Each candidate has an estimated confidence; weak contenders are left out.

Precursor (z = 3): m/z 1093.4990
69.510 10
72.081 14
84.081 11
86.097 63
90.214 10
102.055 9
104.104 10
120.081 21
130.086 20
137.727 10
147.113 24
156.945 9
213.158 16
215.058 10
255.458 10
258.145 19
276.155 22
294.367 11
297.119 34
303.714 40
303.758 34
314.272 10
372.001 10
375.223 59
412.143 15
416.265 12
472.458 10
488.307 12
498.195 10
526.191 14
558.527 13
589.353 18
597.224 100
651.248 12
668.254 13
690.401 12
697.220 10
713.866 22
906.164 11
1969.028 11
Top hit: [-17.0265]-QGQDNAAEDAFIEGDENTESIEEITTIVEK
Reliability: 0.90
PTMs: cyclisation to pyroglutamate on the N-terminus; Monoisotopic mass: 3277.4634 Da; Precursor mass error: +3.6 ppm; Explained intensity: 65%; Bond coverage: 11 of 29; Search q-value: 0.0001; Protein: Small ribosomal subunit protein uS2 (rpsB, A0A3F3H1K1); Organism: Fructobacillus tropaeoli; Precursor neutral mass: 3277.475 Da; Stretches of unproven order: Q1-Q3, E8-I24
Ions assigned: 147.113 y(1), 276.155 y(2), 375.223 y(3), 488.307 y(4), 589.353 y(5), 690.401 y(6), 297.119 b(3), 412.143 b(4), 526.191 b(5), 597.224 b(6), 668.254 b(7), 130.086 y(1)-NH3, 258.145 y(2)-H2O, 498.195 a(5), 213.158 int. IV, 72.081 immonium V, 84.081 immonium K-NH3, 86.097 immonium L/I, 102.055 immonium E, 120.081 immonium F

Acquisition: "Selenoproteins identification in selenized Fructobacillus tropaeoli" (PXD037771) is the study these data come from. The sample was obtained from Fructobacillus tropaeoli. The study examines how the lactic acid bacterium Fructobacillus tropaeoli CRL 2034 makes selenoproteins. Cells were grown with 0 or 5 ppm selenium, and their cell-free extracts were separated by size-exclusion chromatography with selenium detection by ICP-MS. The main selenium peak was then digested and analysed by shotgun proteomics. Cleavage enzyme: trypsin. Acquisition: HCD on Q Exactive HF.